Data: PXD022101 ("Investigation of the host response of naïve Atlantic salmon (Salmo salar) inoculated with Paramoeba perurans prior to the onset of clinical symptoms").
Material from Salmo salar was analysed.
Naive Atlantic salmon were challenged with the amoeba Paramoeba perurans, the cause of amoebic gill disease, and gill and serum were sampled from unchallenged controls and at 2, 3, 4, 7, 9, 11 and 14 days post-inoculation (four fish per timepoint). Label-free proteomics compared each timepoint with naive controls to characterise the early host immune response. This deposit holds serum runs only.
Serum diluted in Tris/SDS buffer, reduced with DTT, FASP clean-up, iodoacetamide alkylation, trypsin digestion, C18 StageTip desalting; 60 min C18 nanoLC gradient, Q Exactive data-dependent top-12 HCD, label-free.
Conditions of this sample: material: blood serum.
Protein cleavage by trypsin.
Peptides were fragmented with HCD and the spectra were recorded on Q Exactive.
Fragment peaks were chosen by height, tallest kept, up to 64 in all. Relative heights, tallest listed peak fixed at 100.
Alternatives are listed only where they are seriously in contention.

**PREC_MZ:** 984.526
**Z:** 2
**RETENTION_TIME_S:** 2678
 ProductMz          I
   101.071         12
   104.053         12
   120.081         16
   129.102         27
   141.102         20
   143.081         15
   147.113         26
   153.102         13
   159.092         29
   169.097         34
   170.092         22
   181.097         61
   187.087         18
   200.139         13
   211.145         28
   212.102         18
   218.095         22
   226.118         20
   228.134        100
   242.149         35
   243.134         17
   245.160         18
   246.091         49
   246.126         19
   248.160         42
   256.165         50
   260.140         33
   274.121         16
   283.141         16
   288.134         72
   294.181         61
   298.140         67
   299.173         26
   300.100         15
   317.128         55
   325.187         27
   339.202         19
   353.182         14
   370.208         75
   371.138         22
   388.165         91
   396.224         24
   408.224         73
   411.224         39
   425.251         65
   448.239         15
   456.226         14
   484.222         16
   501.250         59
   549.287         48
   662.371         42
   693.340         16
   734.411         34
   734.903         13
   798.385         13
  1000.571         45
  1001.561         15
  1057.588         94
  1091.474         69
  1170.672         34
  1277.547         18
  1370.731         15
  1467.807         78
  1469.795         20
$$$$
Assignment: AAINMPAELGPQIITAETK
Chance of being right: 0.99
Modifications: none
Matched intensity: 43%
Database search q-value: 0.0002
Protein: Venom factor isoform X1 (LOC106592053, A0ABM3DZ83)
Protein's organism: Salmo salar
Residues whose order the peaks leave open: P6-E8, P11-I13, A16-E17
Peak identities:
147.11 y(1)
248.16 y(2)
448.24 y(4)
549.29 y(5)
662.37 y(6)
1000.57 y(9)
1057.59 y(10)
1170.67 y(11)
1467.81 y(14)
734.41 y(14)++
143.08 b(2)
256.17 b(3)
370.21 b(4)
501.25 b(5)
798.39 b(8)
129.10 y(1)-H2O
353.18 b(4)-NH3
484.22 b(5)-NH3
283.14 internal GPQ
298.14 internal PAE
299.17 internal AIN
339.20 internal PQI
396.22 internal LGPQ
411.22 internal PAEL
456.23 internal INMP
101.07 immonium Q
104.05 immonium M